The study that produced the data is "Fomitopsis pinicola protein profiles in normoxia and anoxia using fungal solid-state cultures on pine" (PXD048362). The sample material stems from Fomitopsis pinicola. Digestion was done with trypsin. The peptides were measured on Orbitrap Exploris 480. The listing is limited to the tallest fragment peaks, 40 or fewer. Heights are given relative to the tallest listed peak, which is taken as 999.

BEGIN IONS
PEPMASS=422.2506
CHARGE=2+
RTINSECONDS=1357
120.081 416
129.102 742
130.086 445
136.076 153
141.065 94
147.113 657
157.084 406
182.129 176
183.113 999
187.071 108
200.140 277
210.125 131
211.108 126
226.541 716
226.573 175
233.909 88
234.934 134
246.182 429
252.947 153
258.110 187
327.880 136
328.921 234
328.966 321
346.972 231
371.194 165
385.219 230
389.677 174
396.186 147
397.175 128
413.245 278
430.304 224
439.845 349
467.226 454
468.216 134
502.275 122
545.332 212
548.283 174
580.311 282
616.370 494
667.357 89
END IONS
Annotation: 147.113 = y(1) +K, 246.182 = y(2) +V, 430.304 = y(4) +AI, 545.332 = y(5) +D, 616.370 = y(6) +A, 129.102 = y(1)-H2O, 130.086 = y(1)-NH3, 210.125 = b(2)-H2O, 211.108 = b(2)-NH3, 396.186 = b(4)-H2O, 397.175 = b(4)-NH3, 467.226 = b(5)-H2O, 468.216 = b(5)-NH3, 580.311 = b(6)-H2O, 200.140 = a(2), 413.245 = prec-H2O++, 258.110 = int. ADA, 371.194 = int. ADAI
Putative peptide: QVADAIVK [99%]
Molecular formula: C37H66N10O12
Intensity explained: 49%
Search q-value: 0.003
Measured neutral mass: 842.487 Da
Order taken from the database: Q1-V2, A5-I6